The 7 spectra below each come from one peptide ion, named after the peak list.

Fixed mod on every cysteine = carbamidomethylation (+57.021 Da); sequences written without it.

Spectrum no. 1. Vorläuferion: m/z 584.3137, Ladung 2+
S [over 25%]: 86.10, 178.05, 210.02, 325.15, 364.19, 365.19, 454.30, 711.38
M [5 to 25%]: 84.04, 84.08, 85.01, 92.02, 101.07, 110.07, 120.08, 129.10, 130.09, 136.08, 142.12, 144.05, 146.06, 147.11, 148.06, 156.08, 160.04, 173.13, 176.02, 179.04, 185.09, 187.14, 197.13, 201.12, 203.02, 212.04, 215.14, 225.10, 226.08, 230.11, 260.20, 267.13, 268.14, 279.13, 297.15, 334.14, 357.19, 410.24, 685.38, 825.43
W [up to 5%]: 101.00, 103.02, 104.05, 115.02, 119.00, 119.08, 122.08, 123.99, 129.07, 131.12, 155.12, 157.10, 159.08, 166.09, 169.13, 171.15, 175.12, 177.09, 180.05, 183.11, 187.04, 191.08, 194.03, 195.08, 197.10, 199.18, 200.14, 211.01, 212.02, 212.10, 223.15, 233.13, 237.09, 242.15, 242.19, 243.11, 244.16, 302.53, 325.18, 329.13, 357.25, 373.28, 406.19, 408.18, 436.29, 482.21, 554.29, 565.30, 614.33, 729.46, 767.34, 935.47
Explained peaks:
- imm(Q-17), 84.04
- imm(K-17), 84.08
- imm(L/I), 86.10
- imm(Q), 101.07
- y1-18, 129.10
- y1-17, 130.09
- y1, 147.11
- a2, 187.14
- b2-18, 197.13
- b2, 215.14
- y2-18, 242.19
- y2, 260.20
- y3, 357.25
- y4-18, 436.29
- y4, 454.30
- b5, 554.29
- y5, 614.33
- y6, 711.38
- y7, 825.43
Proposed peptide: ITQNPCPPLK - 0.99
Cleavages seen: 8 of 9; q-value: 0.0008; Residues the ladder does not order: I1-T2

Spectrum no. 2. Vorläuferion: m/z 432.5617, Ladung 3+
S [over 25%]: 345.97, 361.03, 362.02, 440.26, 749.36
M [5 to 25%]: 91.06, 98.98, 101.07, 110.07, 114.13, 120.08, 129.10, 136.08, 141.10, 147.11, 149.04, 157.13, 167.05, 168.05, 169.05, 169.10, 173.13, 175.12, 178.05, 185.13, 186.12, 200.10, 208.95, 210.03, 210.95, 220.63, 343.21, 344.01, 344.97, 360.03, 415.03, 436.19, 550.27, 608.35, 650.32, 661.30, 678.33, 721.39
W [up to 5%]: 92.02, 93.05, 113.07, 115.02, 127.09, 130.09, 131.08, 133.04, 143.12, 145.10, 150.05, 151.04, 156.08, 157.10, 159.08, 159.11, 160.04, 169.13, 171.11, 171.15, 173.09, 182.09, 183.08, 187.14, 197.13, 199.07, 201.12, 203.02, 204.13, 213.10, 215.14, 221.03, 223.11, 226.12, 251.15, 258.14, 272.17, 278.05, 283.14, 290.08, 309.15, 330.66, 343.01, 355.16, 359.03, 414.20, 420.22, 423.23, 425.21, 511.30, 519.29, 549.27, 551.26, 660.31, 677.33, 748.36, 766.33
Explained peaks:
- a1, 101.07
- y1, 175.12
- b2-18, 182.09
- b2-17, 183.08
- b2, 200.10
- y4^2+, 220.63
- b3-18, 283.14
- y3, 343.21
- b4-17, 355.16
- y4-17, 423.23
- b5-18, 425.21
- y4, 440.26
- y5, 511.30
- y6, 608.35
Proposed peptide: QATAASGTPAPPAR - 0.90
Cleavages seen: 6 of 13; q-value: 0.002; Residues the ladder does not order: Q1-A2, T3-T8, P12-A13

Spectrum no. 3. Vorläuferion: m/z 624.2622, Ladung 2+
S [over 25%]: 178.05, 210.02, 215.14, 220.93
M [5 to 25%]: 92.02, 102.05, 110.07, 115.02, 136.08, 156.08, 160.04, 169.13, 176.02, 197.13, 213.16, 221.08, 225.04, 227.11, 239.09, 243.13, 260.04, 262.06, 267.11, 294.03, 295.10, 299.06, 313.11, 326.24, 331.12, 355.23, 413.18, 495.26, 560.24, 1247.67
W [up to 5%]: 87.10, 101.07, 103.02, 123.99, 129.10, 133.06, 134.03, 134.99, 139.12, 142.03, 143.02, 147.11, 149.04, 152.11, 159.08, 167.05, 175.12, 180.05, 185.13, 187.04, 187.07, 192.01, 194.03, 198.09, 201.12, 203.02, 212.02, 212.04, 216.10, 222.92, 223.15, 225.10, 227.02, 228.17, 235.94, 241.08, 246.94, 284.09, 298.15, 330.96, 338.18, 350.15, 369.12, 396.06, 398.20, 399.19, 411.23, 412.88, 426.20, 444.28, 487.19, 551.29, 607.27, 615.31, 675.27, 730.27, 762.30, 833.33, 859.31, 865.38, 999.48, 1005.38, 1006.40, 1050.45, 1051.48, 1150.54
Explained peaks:
- imm(Q), 101.07
- imm(E), 102.05
- imm(H), 110.07
- a2, 215.14
- b2, 243.13
- y3, 413.18
- y4, 560.24
- y5, 675.27
- y6, 762.30
- y7, 833.33
- y9, 1005.38
Proposed peptide: LEGDASDFHEQ - 0.85
Cleavages seen: 6 of 10; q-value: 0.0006; Residues the ladder does not order: L1-E2, G3-D4, H9-Q11

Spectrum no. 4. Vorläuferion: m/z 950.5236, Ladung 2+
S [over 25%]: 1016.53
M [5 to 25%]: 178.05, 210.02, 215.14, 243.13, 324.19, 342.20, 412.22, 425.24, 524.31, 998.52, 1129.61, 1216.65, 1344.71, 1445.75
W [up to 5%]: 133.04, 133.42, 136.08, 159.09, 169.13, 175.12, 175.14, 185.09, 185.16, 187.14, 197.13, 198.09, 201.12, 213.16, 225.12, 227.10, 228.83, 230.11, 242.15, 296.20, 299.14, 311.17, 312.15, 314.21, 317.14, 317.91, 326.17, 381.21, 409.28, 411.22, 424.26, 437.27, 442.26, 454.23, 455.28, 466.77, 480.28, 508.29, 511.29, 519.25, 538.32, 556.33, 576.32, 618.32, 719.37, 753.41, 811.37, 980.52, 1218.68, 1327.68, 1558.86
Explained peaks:
- y1, 175.12
- int(PS), 185.09
- int(IV-28), 185.16
- int(SI), 201.12
- int(IV), 213.16
- a2, 215.14
- b2-18, 225.12
- int(TQ), 230.11
- b2, 243.13
- int(TQS-18), 299.14
- a3, 314.21
- int(TQS), 317.14
- b3-18, 324.19
- b3, 342.20
- b4-18, 437.27
- int(VLTQ), 442.26
- b4, 455.28
- y5, 519.25
- b5-18, 538.32
- b5, 556.33
- y6, 618.32
- y7, 719.37
- b7-18, 753.41
- y10-18, 998.52
- y10, 1016.53
- y11, 1129.61
- y12, 1216.65
- y13-17, 1327.68
- y13, 1344.71
- y14, 1445.75
Proposed peptide: EIVLTQSIPSLTVSAGER - 0.99
Cleavages seen: 11 of 17; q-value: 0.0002; Residues the ladder does not order: E1-I2, P9-L11, S14-E17

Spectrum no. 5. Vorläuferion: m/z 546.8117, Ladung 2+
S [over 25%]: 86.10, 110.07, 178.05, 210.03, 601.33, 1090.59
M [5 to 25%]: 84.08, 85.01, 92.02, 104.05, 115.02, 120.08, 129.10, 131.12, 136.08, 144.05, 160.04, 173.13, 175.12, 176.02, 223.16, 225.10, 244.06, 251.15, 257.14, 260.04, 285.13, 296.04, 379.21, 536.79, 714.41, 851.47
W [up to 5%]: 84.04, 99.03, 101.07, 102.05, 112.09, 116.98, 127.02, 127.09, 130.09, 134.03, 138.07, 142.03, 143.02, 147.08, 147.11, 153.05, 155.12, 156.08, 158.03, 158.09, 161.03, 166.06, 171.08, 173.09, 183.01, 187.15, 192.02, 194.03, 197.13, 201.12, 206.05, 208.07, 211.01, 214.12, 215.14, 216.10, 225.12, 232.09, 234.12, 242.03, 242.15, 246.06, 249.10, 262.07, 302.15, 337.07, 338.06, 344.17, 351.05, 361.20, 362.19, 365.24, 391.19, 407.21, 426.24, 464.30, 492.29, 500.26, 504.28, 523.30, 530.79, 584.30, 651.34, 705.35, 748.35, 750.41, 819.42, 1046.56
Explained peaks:
- imm(E-18), 84.04
- imm(L/I), 86.10
- imm(Q), 101.07
- imm(E), 102.05
- imm(H), 110.07
- imm(R-17), 112.09
- y1-17, 158.09
- y1, 175.12
- b2-17, 225.12
- b2, 242.15
- b3-18, 361.20
- b3-17, 362.19
- b3, 379.21
- y3, 391.19
- y7^2+, 426.24
- a4, 464.30
- b4, 492.29
- y4, 504.28
- y5-17, 584.30
- y5, 601.33
- y6, 714.41
- y7, 851.47
Proposed peptide: IQHLPLSER - 0.99
Cleavages seen: 6 of 8; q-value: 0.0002; Residues the ladder does not order: I1-Q2, S7-E8

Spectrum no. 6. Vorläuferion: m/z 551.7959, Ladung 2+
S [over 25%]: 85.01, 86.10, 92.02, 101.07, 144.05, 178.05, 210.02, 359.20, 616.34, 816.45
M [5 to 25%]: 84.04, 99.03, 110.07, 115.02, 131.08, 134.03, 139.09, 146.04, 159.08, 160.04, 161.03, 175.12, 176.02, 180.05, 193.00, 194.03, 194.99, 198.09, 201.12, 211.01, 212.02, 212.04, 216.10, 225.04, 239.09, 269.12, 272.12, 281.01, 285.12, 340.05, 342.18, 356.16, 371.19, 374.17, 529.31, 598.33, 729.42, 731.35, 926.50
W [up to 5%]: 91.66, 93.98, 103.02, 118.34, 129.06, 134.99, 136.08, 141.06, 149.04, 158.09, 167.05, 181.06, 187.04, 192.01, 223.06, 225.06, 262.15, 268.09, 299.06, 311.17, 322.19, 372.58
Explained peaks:
- imm(Q-17), 84.04
- imm(L/I), 86.10
- imm(Q), 101.07
- a2, 131.08
- b2-18, 141.06
- y1-17, 158.09
- b2, 159.08
- y1, 175.12
- y2, 262.15
- b3-18, 269.12
- y3-17, 342.18
- b4-18, 356.16
- y3, 359.20
- b4, 374.17
- y5, 529.31
- y6-18, 598.33
- y6, 616.34
- y7, 729.42
- y8, 816.45
- y9-18, 926.50
Proposed peptide: ASQSISGIPSR - 0.99
Cleavages seen: 8 of 10; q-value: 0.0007; Residues the ladder does not order: A1-S2, G7-I8

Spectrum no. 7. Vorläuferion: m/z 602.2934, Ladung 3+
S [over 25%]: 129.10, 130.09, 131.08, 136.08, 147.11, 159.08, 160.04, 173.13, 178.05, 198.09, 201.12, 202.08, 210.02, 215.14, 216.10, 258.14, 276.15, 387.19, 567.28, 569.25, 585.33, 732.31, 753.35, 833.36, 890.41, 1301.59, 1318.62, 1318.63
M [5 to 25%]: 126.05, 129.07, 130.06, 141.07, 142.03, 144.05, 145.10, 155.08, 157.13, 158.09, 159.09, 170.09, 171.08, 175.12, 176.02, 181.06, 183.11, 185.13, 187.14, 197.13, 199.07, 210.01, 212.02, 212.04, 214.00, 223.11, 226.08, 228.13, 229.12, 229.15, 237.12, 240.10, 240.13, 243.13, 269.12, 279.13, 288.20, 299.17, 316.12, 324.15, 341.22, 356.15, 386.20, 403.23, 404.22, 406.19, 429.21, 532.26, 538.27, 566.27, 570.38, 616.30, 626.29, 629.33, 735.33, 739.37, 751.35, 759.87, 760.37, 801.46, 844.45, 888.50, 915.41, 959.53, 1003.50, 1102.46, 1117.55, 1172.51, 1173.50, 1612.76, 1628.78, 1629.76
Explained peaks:
- y1-18, 129.10
- y1-17, 130.09
- a2, 131.08
- imm(Y), 136.08
- b2-18, 141.07
- y1, 147.11
- b2, 159.08
- imm(W), 159.09
- y2-18, 258.14
- b3-18, 269.12
- y2, 276.15
- int(SNN), 316.12
- b4-18, 356.15
- y3-18, 386.20
- y3-17, 387.19
- y3, 404.22
- int(ISNN), 429.21
- y4, 567.28
- y9^2+, 616.30
- y12-17^2+, 751.35
- y5, 753.35
- y12^2+, 759.87
- y6, 890.41
- y7, 1003.50
- y8, 1117.55
- y10-17, 1301.59
- y10, 1318.62
- y13-18, 1628.78
- y13-17, 1629.76
Proposed peptide: ASQSISNNLHWYQQ(deam)K - 0.98
Cleavages seen: 12 of 14; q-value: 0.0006; Residues the ladder does not order: A1-S2, S4-I5

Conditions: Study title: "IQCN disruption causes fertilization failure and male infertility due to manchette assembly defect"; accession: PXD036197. The sample derives from Mus musculus. Digest: trypsin. MS/MS acquired on Q Exactive HF. These are deconvoluted peaks, so an ion of higher charge, the precursor included, can appear at its 1+ m/z.